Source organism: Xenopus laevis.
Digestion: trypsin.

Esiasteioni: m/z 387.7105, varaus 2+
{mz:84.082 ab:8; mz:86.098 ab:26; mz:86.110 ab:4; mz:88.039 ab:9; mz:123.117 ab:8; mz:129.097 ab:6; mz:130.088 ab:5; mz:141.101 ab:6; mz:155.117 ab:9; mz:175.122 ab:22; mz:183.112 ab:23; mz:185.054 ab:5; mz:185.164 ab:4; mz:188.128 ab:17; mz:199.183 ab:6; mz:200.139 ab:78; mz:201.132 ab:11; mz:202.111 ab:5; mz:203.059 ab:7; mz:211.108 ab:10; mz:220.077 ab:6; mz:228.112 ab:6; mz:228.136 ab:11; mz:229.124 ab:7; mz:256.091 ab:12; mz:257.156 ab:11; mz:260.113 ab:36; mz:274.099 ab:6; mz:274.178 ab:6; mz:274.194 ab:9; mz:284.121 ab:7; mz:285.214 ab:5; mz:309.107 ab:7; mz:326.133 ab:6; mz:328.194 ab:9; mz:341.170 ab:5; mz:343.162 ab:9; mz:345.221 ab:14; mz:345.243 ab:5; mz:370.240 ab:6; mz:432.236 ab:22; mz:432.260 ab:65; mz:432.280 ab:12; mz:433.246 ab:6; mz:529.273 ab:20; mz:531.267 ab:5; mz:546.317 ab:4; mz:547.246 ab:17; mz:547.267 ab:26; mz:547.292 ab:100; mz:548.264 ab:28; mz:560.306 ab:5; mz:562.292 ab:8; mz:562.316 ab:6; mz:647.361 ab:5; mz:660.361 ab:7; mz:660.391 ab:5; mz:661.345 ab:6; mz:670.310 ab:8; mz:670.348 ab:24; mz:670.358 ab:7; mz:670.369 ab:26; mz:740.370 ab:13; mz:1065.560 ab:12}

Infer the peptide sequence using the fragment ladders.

In neutral form, the 2+ precursor at m/z 387.7105 has a mass of 773.406 Da.

y series (read from the C-terminus; start 19.018, water plus a proton):
y1 175.122: +156.104 = R
y2 274.194: +99.072 = V
y3 345.221: +71.027 = A
y4 432.260: +87.039 = S
y5 547.292: +115.032 = D
y6 660.361: +113.069 = L/I
MH+ exceeds the last y ion by 114.05, corresponding to N

b ions: N-terminus first, starting mass one proton (1.007):
b2 228.136: +227.129 = perhaps A + R, or L/I + N, or Q + V (order unknown)
b3 343.162: +115.026 = D

The sequence assigned to this spectrum is NLDSAVR, and its computed mass is 773.403 Da. Telling L from I takes more than these masses.

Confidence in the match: high
Identified fragments:
m/z 175.12: y1
m/z 274.19: y2
m/z 345.22: y3
m/z 432.26: y4
m/z 547.29: y5
m/z 660.36: y6
m/z 228.14: b2
m/z 343.16: b3
m/z 257.16: y2-17
m/z 328.19: y3-17
m/z 529.27: y5-18
m/z 211.11: b2-17
m/z 326.13: b3-17
m/z 200.14: a2
m/z 229.12: internal-LD
m/z 86.10: immonium L/I
m/z 88.04: immonium D